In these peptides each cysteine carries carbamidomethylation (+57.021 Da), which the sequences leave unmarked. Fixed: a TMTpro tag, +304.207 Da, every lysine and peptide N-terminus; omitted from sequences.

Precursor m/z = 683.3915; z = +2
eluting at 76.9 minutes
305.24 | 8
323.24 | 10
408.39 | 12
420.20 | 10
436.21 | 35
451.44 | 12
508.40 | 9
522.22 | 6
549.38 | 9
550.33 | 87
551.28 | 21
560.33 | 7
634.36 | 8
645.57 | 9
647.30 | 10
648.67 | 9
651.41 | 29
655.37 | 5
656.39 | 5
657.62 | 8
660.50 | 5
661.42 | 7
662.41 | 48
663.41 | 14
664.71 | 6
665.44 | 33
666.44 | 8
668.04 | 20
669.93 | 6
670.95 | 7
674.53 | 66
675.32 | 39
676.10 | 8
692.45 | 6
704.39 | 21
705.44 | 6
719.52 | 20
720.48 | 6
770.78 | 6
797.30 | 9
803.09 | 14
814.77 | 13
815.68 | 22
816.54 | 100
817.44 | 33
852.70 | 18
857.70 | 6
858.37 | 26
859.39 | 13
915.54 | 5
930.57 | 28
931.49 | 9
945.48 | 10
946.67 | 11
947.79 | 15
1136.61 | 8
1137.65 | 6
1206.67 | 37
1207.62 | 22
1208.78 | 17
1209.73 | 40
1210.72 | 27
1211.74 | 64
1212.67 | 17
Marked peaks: [(451.44, "y1"), (508.40, "y2"), (662.41, "y4"), (719.52, "y5"), (816.54, "y6"), (930.57, "y7"), (436.21, "b1"), (550.33, "b2"), (647.30, "b3"), (704.39, "b4"), (858.37, "b6"), (915.54, "b7"), (408.39, "a1"), (522.22, "a2"), (674.53, "precursor-H2O²⁺"), (551.28, "b2 M+1"), (663.41, "y4 M+1"), (705.44, "b4 M+1"), (720.48, "y5 M+1"), (817.44, "y6 M+1"), (859.39, "b6 M+1"), (931.49, "y7 M+1")]
Best hit: MNPGPGGK
Probability correct: 99%
Modifications: only the fixed ones; Calculated monoisotopic mass: 1364.7732 Da; Intensity explained: 49%; Bond coverage: 6 of 7; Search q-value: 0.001; Order not shown by the fragments: P5-G6

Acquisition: This one is from Homo sapiens. Digestion of the proteins employed trypsin. These are CID spectra acquired on Orbitrap Fusion. MS2 resolution: low (0.5 m/z tolerance).